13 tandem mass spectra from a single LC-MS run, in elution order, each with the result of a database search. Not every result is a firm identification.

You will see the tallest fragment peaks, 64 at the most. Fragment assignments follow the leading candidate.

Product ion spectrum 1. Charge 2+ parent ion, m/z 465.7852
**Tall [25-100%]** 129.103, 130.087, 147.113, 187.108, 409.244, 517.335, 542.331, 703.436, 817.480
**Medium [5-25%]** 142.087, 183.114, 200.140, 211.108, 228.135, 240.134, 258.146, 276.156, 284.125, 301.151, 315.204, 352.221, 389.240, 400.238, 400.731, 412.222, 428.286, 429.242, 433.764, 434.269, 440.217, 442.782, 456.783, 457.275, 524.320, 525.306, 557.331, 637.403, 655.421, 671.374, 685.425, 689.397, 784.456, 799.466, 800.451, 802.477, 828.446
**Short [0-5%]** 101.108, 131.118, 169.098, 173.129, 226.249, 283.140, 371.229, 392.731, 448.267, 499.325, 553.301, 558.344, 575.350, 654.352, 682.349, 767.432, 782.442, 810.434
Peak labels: immonium K = 101.108, y1-H2O+ = 129.103, y1-NH3+ = 130.087, y1+ = 147.113, a2+ = 200.140, b2-NH3+ = 211.108, b2+ = 228.135, y2-H2O+ = 258.146, y2+ = 276.156, internal-NK(cm) = 301.151, internal-K(cm)K = 315.204, y5++ = 352.221, y3-H2O+ = 371.229, y3+ = 389.240, b6++ = 392.731, y6-H2O++ = 400.238, y6-NH3++ = 400.731, y6++ = 409.244, internal-K(cm)KI = 428.286, parent-H2O++ = 456.783, parent-NH3++ = 457.275, y4-H2O+ = 499.325, y4+ = 517.335, b4-H2O+ = 524.320, b4-NH3+ = 525.306, b4+ = 542.331, internal-K(cm)KIE = 557.331, b5-H2O+ = 637.403, b5+ = 655.421, y5-H2O+ = 685.425, y5+ = 703.436, b6-NH3+ = 767.432, b6+ = 784.456, y6-H2O+ = 799.466, y6-NH3+ = 800.451, y6+ = 817.480
Leading candidate: INK(cm)KIEK
Match confidence: moderate, 70%

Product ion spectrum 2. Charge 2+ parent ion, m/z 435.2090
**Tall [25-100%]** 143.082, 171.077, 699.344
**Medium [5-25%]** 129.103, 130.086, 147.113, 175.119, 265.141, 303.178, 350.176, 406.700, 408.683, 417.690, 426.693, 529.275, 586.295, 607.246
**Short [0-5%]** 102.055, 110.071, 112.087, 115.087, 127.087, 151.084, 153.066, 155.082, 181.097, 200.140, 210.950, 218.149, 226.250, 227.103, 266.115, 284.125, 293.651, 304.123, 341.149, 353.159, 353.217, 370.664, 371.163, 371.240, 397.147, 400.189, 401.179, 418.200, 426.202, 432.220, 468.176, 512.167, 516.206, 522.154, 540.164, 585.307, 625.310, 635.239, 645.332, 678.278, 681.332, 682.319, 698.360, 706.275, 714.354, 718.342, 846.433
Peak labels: immonium R-NH3 = 112.087, internal-GP-CO = 127.087, a2+ = 143.082, b2-H2O+ = 153.066, internal-GP = 155.082, b2+ = 171.077, y1+ = 175.119, internal-P(ox)P(ox) = 227.103, y5++ = 265.141, b3-H2O+ = 266.115, b3+ = 284.125, y6++ = 293.651, b4+ = 341.149, y7++ = 350.176, y8++ = 406.700, parent-H2O++ = 426.202, parent-NH3++ = 426.693, y4+ = 432.220, y5+ = 529.275, y6+ = 586.295, y7-H2O+ = 681.332, y7-NH3+ = 682.319, y7+ = 699.344
Leading candidate: GP(ox)P(ox)GPSGP(ox)R
Match confidence: moderate, 70%
Other candidates: GP(ox)P(ox)GP(ox)SGPR (very weak, 5%)

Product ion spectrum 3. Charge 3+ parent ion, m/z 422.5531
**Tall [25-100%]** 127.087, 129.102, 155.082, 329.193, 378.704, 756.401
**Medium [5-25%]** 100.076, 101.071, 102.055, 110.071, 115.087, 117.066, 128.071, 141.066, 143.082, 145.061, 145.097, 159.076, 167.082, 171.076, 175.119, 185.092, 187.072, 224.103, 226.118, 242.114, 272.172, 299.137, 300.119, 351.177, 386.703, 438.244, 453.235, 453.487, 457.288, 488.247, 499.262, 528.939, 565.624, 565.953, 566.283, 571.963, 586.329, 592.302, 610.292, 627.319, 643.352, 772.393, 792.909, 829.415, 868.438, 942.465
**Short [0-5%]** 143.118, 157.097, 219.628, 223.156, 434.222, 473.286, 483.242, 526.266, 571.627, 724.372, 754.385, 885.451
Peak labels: -
Leading candidate: unassigned

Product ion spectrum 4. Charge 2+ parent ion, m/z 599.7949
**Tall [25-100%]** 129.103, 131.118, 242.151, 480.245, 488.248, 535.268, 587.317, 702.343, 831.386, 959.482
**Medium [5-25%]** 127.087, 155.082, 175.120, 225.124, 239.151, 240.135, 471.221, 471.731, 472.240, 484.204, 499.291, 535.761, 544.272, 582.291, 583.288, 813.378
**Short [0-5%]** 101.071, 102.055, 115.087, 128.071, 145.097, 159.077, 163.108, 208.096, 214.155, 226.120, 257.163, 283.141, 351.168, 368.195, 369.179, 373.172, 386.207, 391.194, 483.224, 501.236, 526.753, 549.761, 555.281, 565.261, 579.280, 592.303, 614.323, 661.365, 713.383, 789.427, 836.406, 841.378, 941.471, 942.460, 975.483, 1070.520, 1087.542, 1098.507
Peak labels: a1+ = 101.071, immonium E = 102.055, y1-H2O+ = 129.103, b3+ = 386.207, b4-H2O+ = 483.224, b4+ = 501.236, b8++ = 526.753, y8++ = 535.761, b5+ = 614.323, y6+ = 813.378, y8+ = 1070.520
Leading candidate: QTRDLET(ph)KK
Match confidence: weak, 45%

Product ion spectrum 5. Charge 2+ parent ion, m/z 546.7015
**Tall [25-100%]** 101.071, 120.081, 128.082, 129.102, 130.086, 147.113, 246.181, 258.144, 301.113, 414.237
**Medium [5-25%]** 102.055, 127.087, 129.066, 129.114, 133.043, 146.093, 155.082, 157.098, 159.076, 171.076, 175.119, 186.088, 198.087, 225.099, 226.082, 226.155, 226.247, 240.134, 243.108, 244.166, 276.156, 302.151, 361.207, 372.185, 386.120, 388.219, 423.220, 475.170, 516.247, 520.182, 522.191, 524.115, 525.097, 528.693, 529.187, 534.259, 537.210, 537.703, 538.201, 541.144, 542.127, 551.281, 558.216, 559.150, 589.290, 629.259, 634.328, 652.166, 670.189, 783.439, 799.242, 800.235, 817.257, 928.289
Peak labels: a1+ = 101.071, immonium E = 102.055, immonium F = 120.081, y1-H2O+ = 129.102, y1-NH3+ = 130.086, immonium C(cam) = 133.043, y1+ = 147.113, b2-H2O+ = 225.099, b2-NH3+ = 226.082, b2+ = 243.108, y2-H2O+ = 258.144, y2+ = 276.156, b3-NH3+ = 386.120, y3+ = 423.220, b4-H2O+ = 524.115, b4-NH3+ = 525.097, y4-NH3+ = 534.259, parent-H2O++ = 537.703, parent-H2O++ 13C = 538.201, b4+ = 542.127, y4+ = 551.281, b5-H2O+ = 652.166, b5+ = 670.189, b6-H2O+ = 799.242, b6-NH3+ = 800.235, b6+ = 817.257, b7-H2O+ = 928.289
Leading candidate: QNC(cam)DQFEK + an aluminium ion in place of three protons (+23.958 Da) (site open)
Match confidence: strong, 90%
Organism: Bos taurus

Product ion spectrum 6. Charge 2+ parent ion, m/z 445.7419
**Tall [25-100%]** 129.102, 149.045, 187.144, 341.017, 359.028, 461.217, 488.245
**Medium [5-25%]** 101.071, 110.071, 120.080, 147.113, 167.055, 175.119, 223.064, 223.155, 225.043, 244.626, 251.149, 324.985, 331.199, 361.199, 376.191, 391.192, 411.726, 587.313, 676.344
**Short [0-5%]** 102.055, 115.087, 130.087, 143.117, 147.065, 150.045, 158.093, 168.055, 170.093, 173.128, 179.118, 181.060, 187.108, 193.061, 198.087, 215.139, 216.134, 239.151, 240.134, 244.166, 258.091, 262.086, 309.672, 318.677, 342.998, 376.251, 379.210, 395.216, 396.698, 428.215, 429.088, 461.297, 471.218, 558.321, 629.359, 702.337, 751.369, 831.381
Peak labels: y1-H2O+ = 129.102, y1-NH3+ = 130.087, y1+ = 147.113, y2-NH3+ = 187.108, a2+ = 187.144, b2+ = 215.139, y7++ = 395.216, y4+ = 461.217, y6+ = 676.344
Leading candidate: TISKPC(cam)GK
Match confidence: weak, 55%

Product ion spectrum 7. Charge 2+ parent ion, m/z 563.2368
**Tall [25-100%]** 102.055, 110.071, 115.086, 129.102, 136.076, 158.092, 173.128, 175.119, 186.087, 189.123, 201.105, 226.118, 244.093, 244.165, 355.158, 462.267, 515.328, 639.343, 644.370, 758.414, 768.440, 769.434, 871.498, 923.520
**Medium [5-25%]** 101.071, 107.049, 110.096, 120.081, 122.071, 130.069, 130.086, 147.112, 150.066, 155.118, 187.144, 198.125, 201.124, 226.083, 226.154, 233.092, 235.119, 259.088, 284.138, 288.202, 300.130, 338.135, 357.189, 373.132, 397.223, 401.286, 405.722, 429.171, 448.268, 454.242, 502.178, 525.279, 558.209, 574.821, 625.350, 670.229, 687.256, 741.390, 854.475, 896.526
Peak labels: immonium E = 102.055, immonium Y = 136.076, a2+ = 158.092, b2+ = 186.087, y2+ = 189.123, b3+ = 300.130, b4+ = 429.171, b5+ = 558.209, b6-NH3+ = 670.229, b6+ = 687.256
Leading candidate: NANEEEYSIG
Match confidence: strong, 85%
Mass error: -2.8 ppm; Matched intensity: 19%; Organism: Bos taurus

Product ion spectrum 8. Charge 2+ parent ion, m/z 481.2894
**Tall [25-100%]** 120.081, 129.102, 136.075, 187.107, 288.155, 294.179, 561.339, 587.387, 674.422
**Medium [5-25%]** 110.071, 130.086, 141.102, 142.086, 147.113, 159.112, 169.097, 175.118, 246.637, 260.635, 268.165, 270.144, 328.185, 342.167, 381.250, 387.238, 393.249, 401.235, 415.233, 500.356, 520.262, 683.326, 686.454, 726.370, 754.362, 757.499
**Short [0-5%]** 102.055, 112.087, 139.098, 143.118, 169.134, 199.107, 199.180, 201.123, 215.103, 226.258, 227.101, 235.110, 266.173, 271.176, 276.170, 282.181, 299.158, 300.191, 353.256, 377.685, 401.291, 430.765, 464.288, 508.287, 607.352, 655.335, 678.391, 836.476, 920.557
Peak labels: immonium F = 120.081, y1-H2O+ = 129.102, y1-NH3+ = 130.086, y1+ = 147.113, internal-PAV = 268.165, b2-H2O+ = 270.144, y2-H2O+ = 276.170, internal-IPA = 282.181, b2+ = 288.155, y2+ = 294.179, internal-IPAV = 381.250, y3+ = 393.249, b3+ = 401.235, internal-PAVF = 415.233, y7++ = 430.765, y4+ = 464.288, y5+ = 561.339, y6+ = 674.422
Leading candidate: TK(cm)IPAVFK
Match confidence: moderate, 75%

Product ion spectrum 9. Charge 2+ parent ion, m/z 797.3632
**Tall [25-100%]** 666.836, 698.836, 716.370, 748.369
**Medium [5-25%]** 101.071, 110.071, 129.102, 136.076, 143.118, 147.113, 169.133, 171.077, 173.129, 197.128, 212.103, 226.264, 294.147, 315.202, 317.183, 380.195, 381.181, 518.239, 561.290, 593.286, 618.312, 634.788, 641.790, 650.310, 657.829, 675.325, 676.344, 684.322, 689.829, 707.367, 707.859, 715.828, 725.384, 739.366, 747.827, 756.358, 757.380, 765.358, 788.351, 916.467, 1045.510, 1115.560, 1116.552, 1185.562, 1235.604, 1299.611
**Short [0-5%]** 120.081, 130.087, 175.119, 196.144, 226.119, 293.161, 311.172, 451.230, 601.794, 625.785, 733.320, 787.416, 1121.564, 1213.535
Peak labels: immonium H = 110.071, y1-H2O+ = 129.102, y1-NH3+ = 130.087, y1+ = 147.113, a2+ = 169.133, b2+ = 197.128, internal-PN = 212.103, b3-H2O+ = 293.161, y2+ = 294.147, b3+ = 311.172, y3-CH4SO+ = 317.183, b4-H3PO4+ = 380.195, y3+ = 381.181, b5-H3PO4+ = 451.230, y4+ = 518.239, y10-H3PO4++ = 593.286, b11-H3PO4++ = 601.794, b11-H2O++ = 641.790, y11-H3PO4++ = 650.310, y12-H3PO4++ = 698.836, y12-CH4SO++ = 715.828, y12++ = 747.827, parent-H3PO4++ = 748.369, parent-CH4SO++ = 765.358, parent-H2O++ = 788.351, y7+ = 916.467, y8+ = 1045.510, b10-H3PO4+ = 1115.560, y9+ = 1116.552, y10-H3PO4+ = 1185.562, b10+ = 1213.535, y11-H3PO4+ = 1299.611
Leading candidate: VPNS(ph)AEERLHSM(ox)K
Match confidence: strong, 90%
Mass error: +6.3 ppm; Matched intensity: 55%; Organism: Bos taurus

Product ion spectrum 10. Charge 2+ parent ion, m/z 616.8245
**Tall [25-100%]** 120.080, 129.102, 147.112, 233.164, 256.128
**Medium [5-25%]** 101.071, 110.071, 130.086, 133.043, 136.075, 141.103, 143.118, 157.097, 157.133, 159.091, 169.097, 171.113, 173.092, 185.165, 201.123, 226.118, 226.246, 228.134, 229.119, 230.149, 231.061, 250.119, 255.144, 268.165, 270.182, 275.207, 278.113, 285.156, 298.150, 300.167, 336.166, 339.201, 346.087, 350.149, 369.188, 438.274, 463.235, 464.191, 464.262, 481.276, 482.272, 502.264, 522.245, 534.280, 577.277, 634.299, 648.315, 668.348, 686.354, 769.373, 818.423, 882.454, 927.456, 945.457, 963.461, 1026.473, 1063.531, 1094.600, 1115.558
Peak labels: -
Leading candidate: no peptide assigned

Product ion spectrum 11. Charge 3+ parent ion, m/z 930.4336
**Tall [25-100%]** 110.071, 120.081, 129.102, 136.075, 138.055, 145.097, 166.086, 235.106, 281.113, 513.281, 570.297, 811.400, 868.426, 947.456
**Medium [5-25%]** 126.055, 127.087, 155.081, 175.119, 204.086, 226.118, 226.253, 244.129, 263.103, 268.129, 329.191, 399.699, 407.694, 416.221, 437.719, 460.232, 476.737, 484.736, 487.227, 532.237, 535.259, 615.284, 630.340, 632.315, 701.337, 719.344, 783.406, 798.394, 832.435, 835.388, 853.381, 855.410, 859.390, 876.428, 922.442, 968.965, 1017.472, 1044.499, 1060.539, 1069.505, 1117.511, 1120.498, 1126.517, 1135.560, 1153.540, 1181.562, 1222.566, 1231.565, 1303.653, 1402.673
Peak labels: immonium F = 120.081, y1+ = 166.086, internal-AGP = 226.118, y2-H2O+ = 263.103, y2+ = 281.113, b5+ = 487.227, b7+ = 615.284, a9+ = 783.406, b9+ = 811.400, y28+++ = 859.390, b10+ = 868.426, b11-H2O+ = 947.456, b25++ = 1117.511, b27++ = 1181.562
Leading candidate: GRTGDAGPVGPPGPPGPPGPPGPPS(ph)AGFDF
Match confidence: strong, 90%
Mass error: +5.1 ppm; Matched intensity: 33%; Organism: Homo sapiens

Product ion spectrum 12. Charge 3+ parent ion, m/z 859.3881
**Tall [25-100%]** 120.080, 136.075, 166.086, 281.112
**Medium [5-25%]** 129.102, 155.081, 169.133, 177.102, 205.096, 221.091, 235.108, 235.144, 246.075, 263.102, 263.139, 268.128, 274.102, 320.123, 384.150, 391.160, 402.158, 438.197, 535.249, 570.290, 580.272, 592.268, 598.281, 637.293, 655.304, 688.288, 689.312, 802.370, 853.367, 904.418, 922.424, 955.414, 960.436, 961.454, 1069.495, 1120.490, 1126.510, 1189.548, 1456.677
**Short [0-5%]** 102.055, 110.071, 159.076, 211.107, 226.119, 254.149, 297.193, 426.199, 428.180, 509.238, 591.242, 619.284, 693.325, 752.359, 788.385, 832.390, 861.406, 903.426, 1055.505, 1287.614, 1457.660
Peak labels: immonium F = 120.080, internal-GP = 155.081, b2+ = 159.076, y1+ = 166.086, internal-GF-CO = 177.102, internal-GF = 205.096, internal-AGP = 226.119, internal-GPV = 254.149, y2-H2O+ = 263.102, b3+ = 274.102, y2+ = 281.112, internal-GFD = 320.123, b5-H2O+ = 384.150, internal-AGFD = 391.160, b5+ = 402.158, y3+ = 428.180, a7+ = 570.290, b7-H2O+ = 580.272, b7+ = 598.281, b8-H2O+ = 637.293, b8+ = 655.304, b9+ = 752.359
Leading candidate: TGDAGPVGPPGPPGPPGPPGPPS(ph)AGFDF
Match confidence: strong, 90%
Mass error: +0.2 ppm; Matched intensity: 51%; Organism: Homo sapiens

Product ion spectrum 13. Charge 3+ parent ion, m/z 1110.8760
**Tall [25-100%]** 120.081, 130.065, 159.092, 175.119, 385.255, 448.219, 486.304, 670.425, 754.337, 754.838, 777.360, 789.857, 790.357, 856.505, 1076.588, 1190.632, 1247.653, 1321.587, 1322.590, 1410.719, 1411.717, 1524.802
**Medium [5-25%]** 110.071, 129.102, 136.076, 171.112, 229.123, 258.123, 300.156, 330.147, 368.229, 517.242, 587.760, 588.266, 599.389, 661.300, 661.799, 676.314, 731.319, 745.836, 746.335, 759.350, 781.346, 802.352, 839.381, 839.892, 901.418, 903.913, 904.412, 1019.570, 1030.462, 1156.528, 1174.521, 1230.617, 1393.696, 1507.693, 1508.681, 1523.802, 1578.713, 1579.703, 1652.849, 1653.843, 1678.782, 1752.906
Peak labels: immonium F = 120.081, immonium Y = 136.076, immonium W = 159.092, internal-AV = 171.112, y1+ = 175.119, internal-WA = 258.123, internal-AVE = 300.156, b6-NH3++ = 330.147, y3-NH3+ = 368.229, y3+ = 385.255, b4+ = 448.219, y4+ = 486.304, b11++ = 587.760, b11++ 13C = 588.266, y5+ = 599.389, b12++ = 661.300, b12++ 13C = 661.799, y6+ = 670.425, b6+ = 676.314, internal-PENGFW = 731.319, b13++ = 754.337, b13++ 13C = 754.838, b7-H2O+ = 759.350, b7+ = 777.360, b14-NH3++ = 781.346, b14++ = 789.857, b14++ 13C = 790.357, y7+ = 856.505, b16++ = 903.913, b16++ 13C = 904.412, y8+ = 1019.570, y9+ = 1076.588, b11+ = 1174.521, y10+ = 1190.632, y11-NH3+ = 1230.617, y11+ = 1247.653, b12+ = 1321.587, b12+ 13C = 1322.590, y12-NH3+ = 1393.696, y12+ = 1410.719, y12+ 13C = 1411.717, y13+ = 1523.802, y13+ 13C = 1524.802, b14+ = 1578.713, b14+ 13C = 1579.703, y14+ = 1652.849, y14+ 13C = 1653.843
Leading candidate: KGFDPMTPENGFWAVELYGNGYWALTPLR picked at isotope +1
Match confidence: strong, 85%
Matched intensity: 89%; Organism: Homo sapiens

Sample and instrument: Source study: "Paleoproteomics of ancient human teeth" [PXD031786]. Sample organism: Homo sapiens. The digestion used trypsin. The instrument in this experiment was Orbitrap Exploris 480.